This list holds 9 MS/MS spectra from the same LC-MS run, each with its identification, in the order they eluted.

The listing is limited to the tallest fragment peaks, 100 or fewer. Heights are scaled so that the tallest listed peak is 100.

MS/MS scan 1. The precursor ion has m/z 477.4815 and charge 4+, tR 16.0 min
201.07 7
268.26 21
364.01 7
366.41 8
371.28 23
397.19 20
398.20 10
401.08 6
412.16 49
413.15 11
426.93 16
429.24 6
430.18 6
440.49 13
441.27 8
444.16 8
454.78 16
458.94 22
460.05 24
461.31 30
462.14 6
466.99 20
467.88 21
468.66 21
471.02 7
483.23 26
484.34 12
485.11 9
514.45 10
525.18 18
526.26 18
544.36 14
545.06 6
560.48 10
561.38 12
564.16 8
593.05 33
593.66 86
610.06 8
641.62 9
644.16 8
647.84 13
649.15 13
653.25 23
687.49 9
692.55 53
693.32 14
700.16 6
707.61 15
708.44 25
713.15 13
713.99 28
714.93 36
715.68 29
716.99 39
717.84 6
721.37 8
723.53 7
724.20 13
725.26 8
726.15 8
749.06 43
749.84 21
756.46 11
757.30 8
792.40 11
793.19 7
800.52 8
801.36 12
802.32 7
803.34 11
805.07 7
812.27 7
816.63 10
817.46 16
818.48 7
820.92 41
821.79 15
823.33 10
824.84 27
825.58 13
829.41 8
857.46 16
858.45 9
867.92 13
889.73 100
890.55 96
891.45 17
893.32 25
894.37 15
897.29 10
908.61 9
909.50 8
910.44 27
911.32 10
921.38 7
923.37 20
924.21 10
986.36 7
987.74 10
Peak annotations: 268.26 is c2; 397.19 is z3; 412.16 is c4; 483.23 is c5; 525.18 is z4; 544.36 is c11++; 593.05 is c12++; 653.25 is z5; 692.55 is c14++; 721.37 is y13++; 724.20 is z6; 749.06 is z14++; 792.40 is z15++; 820.92 is z16++; 824.84 is c16++; 857.46 is c9; 889.73 is c17++ or z17++; 921.38 is y8-NH3; 986.36 is c10
Assignment: IHGSAYPGGETPAQQHEK (prob. 99%)
Explained intensity: 30% | From protein: Retrograde regulation protein 3 (RTG3, P38165) | Location: 46-63 | Taxon: Saccharomyces cerevisiae

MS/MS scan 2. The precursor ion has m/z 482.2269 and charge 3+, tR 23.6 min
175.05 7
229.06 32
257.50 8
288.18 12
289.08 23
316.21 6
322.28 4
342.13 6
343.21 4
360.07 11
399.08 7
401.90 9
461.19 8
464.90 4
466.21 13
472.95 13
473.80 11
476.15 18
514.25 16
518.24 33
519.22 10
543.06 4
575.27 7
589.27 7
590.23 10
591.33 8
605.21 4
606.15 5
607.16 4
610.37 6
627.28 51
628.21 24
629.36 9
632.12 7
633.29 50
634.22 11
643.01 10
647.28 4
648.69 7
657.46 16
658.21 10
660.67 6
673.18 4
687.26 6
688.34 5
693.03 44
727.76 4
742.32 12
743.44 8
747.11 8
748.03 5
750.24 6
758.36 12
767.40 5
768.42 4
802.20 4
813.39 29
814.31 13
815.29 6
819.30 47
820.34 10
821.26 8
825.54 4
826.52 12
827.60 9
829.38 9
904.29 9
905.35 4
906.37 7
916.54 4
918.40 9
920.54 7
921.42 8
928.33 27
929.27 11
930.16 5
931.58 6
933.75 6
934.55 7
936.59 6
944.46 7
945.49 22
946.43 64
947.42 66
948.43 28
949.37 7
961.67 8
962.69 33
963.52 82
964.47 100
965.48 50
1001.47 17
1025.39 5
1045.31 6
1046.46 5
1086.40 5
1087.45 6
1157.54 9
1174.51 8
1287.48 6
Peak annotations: 175.05 is y1; 288.18 is y2; 289.08 is c2; 360.07 is c3; 401.90 is b8++; 461.19 is c4; 466.21 is b9++; 472.95 is y8++; 476.15 is prec-H2O+++; 514.25 is y4; 518.24 is c5; 627.28 is z5; 633.29 is c6; 657.46 is z12++; 742.32 is z6; 758.36 is y6; 813.39 is z7; 819.30 is c8; 829.38 is y7; 928.33 is z8; 944.46 is y8; 1001.47 is y9; 1086.40 is z10; 1157.54 is z11; 1174.51 is c11
Assignment: DRATGDADEPELR (prob. 99%)
Explained intensity: 32% | From protein: DNA-directed RNA polymerase II subunit RPB1 (RPO21, P04050) | Location: 188-200 | Taxon: Saccharomyces cerevisiae

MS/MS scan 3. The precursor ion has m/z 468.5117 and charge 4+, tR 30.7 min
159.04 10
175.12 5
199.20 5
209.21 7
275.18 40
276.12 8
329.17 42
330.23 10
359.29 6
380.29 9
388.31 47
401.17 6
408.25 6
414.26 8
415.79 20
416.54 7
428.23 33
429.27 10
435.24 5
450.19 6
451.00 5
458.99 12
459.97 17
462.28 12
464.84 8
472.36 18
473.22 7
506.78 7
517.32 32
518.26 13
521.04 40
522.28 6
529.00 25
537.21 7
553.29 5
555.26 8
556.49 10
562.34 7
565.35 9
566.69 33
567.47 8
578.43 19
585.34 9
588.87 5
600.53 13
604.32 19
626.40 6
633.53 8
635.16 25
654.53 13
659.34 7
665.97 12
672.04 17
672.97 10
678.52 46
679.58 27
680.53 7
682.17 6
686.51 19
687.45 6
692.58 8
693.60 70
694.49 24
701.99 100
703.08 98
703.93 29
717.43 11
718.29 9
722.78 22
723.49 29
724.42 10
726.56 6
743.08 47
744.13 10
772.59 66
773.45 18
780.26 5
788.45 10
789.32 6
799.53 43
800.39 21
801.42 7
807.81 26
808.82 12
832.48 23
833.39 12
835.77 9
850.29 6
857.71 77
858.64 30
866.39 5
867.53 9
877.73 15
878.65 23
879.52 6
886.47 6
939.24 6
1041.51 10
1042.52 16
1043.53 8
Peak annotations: 159.04 is z1; 175.12 is y1; 275.18 is c2; 329.17 is z3; 388.31 is c3; 415.79 is z8++; 428.23 is z4; 472.36 is y9++ or a4; 517.32 is c4; 521.04 is z10++; 529.00 is y10++; 565.35 is z5; 578.43 is z11++; 604.32 is c5; 654.53 is c12++; 678.52 is z13++; 686.51 is y13++; 717.43 is c6; 743.08 is z14++; 772.59 is c14++; 799.53 is z15++ or b15++; 832.48 is c7; 857.71 is c16++; 877.73 is z16++; 1042.52 is c9
Assignment: TRLESLDIPAGHHVAVR (prob. 99%)
Explained intensity: 41% | From protein: Plasma membrane-associated coenzyme Q6 reductase PGA3 (PGA3, Q12746) | Location: 96-112 | Taxon: Saccharomyces cerevisiae

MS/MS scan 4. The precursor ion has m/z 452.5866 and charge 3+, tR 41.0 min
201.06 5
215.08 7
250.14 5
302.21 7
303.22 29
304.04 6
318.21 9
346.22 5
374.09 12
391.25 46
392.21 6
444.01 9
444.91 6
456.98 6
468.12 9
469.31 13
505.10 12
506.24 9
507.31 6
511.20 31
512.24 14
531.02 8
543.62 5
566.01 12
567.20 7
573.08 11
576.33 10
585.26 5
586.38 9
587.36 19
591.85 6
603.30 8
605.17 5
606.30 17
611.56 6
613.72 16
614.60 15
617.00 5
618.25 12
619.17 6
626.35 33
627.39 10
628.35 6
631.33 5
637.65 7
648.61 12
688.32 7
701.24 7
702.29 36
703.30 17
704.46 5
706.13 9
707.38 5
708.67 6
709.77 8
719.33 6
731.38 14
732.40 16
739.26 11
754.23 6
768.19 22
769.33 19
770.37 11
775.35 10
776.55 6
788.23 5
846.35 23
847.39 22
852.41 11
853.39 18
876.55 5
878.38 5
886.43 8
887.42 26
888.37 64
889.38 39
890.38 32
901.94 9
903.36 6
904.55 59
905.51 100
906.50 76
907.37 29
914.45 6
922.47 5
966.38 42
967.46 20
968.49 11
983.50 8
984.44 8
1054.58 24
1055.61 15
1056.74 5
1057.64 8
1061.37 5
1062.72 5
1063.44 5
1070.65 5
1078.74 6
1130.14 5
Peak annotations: 303.22 is c2; 374.09 is c3 or y6++; 391.25 is z3; 511.20 is c4; 606.30 is z10++; 618.25 is z5; 626.35 is c5; 731.38 is z6; 739.26 is c6; 846.35 is z7; 852.41 is c7; 966.38 is c8; 983.50 is z8; 1054.58 is z9
Assignment: ERAHDLLNFIK (prob. 99%)
Explained intensity: 22% | From protein: 5'-3' exoribonuclease 1 (XRN1, P22147) | Location: 1282-1292 | Taxon: Saccharomyces cerevisiae

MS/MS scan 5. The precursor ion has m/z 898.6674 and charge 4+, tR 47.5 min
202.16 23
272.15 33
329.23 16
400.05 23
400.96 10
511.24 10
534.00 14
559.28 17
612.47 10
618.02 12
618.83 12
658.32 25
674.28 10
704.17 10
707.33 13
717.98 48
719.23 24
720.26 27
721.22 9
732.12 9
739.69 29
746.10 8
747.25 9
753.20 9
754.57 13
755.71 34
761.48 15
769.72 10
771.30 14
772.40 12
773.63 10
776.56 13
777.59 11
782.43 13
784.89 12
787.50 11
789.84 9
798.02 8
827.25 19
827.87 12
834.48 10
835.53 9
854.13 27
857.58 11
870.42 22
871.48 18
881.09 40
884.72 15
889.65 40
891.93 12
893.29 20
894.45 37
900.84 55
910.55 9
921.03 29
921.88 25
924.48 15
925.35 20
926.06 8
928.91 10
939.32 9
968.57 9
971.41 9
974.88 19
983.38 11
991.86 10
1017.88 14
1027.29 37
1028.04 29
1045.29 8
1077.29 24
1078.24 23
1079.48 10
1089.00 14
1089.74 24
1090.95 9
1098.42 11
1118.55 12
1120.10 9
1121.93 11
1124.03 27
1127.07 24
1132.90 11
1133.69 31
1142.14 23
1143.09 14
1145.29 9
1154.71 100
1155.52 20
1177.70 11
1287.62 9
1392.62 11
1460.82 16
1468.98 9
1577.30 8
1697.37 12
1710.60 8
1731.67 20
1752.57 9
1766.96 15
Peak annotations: 202.16 is z2; 329.23 is c3; 559.28 is c5; 658.32 is z6; 674.28 is c6 or y6; 717.98 is y20+++; 755.71 is z21+++; 771.30 is z7; 787.50 is y7; 870.42 is z16++; 881.09 is b8; 921.03 is z17++; 924.48 is y8; 928.91 is y17++; 971.41 is z18++ or c18++; 1027.29 is c9; 1028.04 is y19++; 1098.42 is c10; 1177.70 is c22++; 1752.57 is c16
Assignment: DVPMVDSHEATEEPPTTSTNTPSFPHLAQEQAK (prob. 99%)
Explained intensity: 24% | From protein: Chromatin structure-remodeling complex protein RSC8 (RSC8, P43609) | Location: 9-41 | Taxon: Saccharomyces cerevisiae

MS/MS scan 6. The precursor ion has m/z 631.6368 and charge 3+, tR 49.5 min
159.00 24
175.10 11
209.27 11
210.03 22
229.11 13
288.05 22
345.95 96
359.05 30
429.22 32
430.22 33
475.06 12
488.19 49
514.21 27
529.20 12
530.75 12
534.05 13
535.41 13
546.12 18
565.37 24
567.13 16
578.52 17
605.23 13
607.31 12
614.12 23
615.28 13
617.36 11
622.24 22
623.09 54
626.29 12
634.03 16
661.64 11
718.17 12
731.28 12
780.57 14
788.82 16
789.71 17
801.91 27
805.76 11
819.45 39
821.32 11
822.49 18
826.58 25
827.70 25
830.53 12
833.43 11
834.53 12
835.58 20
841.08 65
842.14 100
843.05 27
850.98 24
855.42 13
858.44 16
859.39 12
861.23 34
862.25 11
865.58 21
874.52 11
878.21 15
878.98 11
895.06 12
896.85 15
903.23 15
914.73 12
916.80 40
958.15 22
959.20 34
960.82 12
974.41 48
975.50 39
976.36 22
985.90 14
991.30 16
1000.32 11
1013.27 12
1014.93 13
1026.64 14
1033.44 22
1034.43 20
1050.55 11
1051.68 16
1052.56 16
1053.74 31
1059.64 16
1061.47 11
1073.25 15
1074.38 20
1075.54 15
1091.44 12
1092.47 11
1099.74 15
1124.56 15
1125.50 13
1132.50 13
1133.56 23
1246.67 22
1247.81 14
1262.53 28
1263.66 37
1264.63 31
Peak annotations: 159.00 is z1; 175.10 is y1; 288.05 is z2; 359.05 is z3; 430.22 is c3; 488.19 is z4; 617.36 is z5; 819.45 is c7; 861.23 is z7; 865.58 is z15++; 974.41 is z8; 1033.44 is c9; 1091.44 is y9; 1132.50 is z10
Assignment: FQHQGFGTLLMEEAER (prob. 95%)
Explained intensity: 17% | From protein: Elongator complex protein 3 (ELP3, Q02908) | Location: 503-518 | Taxon: Saccharomyces cerevisiae

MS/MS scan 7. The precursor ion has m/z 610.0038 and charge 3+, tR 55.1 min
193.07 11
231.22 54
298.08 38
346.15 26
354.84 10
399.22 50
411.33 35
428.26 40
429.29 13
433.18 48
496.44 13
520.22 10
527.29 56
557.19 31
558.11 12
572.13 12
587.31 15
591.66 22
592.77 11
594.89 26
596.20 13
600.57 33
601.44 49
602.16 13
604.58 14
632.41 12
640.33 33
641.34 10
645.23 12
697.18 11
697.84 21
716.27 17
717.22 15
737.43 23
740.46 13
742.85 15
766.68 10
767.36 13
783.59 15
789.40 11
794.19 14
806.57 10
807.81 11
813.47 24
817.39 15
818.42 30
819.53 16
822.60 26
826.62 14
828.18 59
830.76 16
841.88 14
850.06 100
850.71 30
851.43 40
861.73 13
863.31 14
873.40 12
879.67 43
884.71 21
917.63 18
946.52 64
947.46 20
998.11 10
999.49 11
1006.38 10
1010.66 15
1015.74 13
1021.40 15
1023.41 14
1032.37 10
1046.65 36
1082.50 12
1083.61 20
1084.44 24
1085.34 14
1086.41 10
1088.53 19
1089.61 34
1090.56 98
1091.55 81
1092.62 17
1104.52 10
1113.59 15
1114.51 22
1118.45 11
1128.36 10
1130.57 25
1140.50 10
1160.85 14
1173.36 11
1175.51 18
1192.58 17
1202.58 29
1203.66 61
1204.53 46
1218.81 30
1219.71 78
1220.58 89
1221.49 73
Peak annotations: 231.22 is c2; 346.15 is c3; 428.26 is z4; 433.18 is c4; 527.29 is z5; 557.19 is z11++; 587.31 is c6; 640.33 is y6; 716.27 is c7; 737.43 is z7; 850.06 is c17++; 863.31 is c8; 879.67 is z9; 1021.40 is c10; 1113.59 is z11
Assignment: RGDSGPEFSAAIPVILAK (prob. 99%)
Explained intensity: 21% | From protein: SWI5-dependent HO expression protein 4 (SHE4, P51534) | Location: 769-786 | Taxon: Saccharomyces cerevisiae

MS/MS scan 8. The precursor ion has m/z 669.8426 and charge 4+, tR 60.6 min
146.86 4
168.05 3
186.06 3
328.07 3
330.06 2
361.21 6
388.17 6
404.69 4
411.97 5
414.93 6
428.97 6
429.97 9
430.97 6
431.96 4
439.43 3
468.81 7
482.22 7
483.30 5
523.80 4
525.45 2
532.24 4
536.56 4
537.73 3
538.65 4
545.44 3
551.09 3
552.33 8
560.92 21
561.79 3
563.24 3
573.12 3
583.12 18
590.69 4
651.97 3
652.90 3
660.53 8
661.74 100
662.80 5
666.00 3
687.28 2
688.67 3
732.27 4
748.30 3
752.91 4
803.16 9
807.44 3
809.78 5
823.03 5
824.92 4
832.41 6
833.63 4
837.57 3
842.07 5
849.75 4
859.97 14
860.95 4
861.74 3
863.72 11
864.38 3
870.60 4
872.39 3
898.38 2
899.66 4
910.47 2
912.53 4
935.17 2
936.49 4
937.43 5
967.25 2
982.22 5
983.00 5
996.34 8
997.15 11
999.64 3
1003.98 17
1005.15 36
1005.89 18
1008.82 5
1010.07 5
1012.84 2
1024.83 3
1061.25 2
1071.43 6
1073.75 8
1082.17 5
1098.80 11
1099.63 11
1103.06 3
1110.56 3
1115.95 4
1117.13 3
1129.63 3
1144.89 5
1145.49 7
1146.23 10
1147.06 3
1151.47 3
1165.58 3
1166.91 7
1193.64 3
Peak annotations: 361.21 is y3; 803.16 is y14++; 996.34 is b19++; 1073.75 is z19++; 1098.80 is c21++
Assignment: ANANSGEAIMIPITLDIEHMGHTIK (prob. 98%)
Explained intensity: 7% | From protein: Chromatin structure-remodeling complex subunit SFH1 (SFH1, Q06168) | Location: 194-218 | Taxon: Saccharomyces cerevisiae

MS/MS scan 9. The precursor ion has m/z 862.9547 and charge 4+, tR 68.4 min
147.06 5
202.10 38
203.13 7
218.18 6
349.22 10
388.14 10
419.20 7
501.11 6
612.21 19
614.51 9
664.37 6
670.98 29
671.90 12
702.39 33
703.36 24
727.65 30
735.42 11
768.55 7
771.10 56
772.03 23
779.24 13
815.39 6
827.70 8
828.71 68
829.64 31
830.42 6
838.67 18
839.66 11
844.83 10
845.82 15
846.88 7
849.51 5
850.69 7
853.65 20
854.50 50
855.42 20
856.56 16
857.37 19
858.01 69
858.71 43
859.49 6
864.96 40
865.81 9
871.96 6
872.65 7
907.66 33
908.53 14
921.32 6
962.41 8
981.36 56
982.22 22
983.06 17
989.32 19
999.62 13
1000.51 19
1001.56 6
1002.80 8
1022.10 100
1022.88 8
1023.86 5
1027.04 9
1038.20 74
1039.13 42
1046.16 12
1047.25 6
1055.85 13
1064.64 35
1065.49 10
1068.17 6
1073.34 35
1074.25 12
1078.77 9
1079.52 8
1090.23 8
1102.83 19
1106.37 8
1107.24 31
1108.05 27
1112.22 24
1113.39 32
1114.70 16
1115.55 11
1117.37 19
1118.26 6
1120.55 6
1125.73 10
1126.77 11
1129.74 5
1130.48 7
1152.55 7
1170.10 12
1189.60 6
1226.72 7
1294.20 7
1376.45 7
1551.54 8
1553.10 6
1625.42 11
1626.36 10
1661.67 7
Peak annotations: 202.10 is z2; 218.18 is y2; 349.22 is z3; 388.14 is c3; 664.37 is c5; 702.39 is z6; 735.42 is c6; 771.10 is z14++; 815.39 is z7; 828.71 is z15++; 849.51 is c7; 858.71 is prec-H2O++++; 907.66 is z17++; 962.41 is c8; 981.36 is z18++; 989.32 is y18++ or y26+++; 999.62 is z9; 1038.20 is z19++; 1046.16 is y19++; 1055.85 is c18++; 1107.24 is y29+++ or c29+++; 1112.22 is c19++
Assignment: ELQLYANLRPC[+57.0215]NFASDSLLDLSPIKPQFAK (prob. 99%)
Explained intensity: 32% | From protein: 3-isopropylmalate dehydrogenase (LEU2, P04173) | Location: 99-128 | Taxon: Saccharomyces cerevisiae

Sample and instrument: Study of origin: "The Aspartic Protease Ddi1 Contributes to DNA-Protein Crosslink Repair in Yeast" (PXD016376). The sample was obtained from Saccharomyces cerevisiae. Recorded for this sample: material: chromatin fraction. The proteins were cleaved with trypsin. Setup: Orbitrap Fusion, EThcD. Fragments were measured at unit resolution, so match them within 0.5 m/z.